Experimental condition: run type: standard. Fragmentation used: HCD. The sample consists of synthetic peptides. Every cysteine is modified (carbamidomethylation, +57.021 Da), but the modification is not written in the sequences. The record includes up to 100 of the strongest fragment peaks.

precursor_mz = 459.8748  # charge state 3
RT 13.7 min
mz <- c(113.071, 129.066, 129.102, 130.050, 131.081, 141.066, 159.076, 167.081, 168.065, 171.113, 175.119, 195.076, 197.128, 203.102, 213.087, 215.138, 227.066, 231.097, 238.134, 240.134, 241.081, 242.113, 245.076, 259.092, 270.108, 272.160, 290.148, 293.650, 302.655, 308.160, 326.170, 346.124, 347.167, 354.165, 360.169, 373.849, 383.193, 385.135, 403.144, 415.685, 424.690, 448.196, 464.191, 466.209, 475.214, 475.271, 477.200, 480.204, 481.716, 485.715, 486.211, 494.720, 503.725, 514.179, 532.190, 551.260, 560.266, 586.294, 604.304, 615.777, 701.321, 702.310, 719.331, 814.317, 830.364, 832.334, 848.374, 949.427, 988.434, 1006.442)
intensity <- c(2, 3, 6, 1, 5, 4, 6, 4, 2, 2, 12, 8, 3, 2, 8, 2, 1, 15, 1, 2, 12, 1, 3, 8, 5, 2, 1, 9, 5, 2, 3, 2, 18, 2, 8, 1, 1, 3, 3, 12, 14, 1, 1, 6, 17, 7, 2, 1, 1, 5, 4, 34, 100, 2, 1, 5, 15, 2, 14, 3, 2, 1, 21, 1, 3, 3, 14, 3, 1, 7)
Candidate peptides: {"EEIGTEDEKGDR": "almost certain, 99%"}
Modifications: none | Molecular formula: C54H88N16O26 | Bond coverage: 10 of 11 | Observed mass: 1376.603 Da
What each peak is:
503.725: y9++
494.720: y9-H2O++
719.331: y6+
347.167: y3+
475.214: y8++
231.097: a2+
560.266: y10++
604.304: y5+
424.690: y7++
848.374: y7+
175.119: y1+
415.685: y7-H2O++
241.081: b2-H2O+
293.650: y5-H2O++
259.092: b2+
360.169: y6++
1006.442: y9+
159.076: internal-GT
466.209: y8-H2O++
302.655: y5++
131.081: internal-GT-CO
551.260: y10-H2O++
141.066: internal-GT-H2O
830.364: y7-H2O+
403.144: internal-GTED
245.076: internal-ED
949.427: y8+
615.777: y11-H2O++
171.113: internal-IG
586.294: y5-H2O+
354.165: b3-H2O+
346.124: internal-TED
701.321: y6-H2O+
272.160: internal-IGT
290.148: y2+
988.434: y9-H2O+
702.310: y6-NH3+
227.066: internal-ED-H2O
373.849: y10+++
238.134: y4++